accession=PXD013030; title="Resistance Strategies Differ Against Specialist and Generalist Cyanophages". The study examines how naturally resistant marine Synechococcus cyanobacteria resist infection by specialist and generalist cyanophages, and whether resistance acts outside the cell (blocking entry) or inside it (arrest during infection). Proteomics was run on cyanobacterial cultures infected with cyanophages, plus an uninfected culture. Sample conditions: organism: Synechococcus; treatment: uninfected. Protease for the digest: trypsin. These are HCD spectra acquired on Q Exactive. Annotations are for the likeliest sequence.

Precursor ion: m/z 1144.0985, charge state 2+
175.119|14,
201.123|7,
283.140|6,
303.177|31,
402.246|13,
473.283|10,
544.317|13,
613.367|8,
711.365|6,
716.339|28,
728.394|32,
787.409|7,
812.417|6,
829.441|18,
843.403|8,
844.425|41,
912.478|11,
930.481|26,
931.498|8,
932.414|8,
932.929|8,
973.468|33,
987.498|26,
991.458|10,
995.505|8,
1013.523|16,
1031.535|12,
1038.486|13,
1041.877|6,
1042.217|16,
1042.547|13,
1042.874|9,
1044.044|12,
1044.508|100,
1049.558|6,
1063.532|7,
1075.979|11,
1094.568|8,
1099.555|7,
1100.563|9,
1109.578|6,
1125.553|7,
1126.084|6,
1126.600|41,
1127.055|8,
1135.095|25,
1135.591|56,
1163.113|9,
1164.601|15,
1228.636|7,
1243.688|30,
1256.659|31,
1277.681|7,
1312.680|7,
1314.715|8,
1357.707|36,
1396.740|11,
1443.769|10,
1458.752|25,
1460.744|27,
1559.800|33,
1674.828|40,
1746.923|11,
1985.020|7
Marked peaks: 175.119: y1, 201.123: b2, 303.177: y3, 402.246: y4, 473.283: y5, 544.317: y6, 613.367: b5, 711.365: b6-NH3, 728.394: b6, 787.409: y8, 812.417: b7-NH3, 829.441: b7, 844.425: y9, 912.478: b8-H2O, 930.481: b8, 973.468: y10, 987.498: y19^2, 1013.523: b9-H2O, 1031.535: b9, 1044.044: y20^2, 1044.508: y11, 1094.568: y21^2, 1126.600: b10-H2O, 1135.095: precursor-H2O^2, 1135.591: precursor-NH3^2, 1243.688: b11, 1256.659: y13, 1314.715: b12, 1357.707: y14, 1443.769: b13, 1458.752: y15, 1559.800: y16, 1674.828: y17, 1985.020: b19
Match: VTINK[+57.0215]DTTTIVAEGNEAAVGAR (confidence 75%)
Neutral mass: 2286.182 Da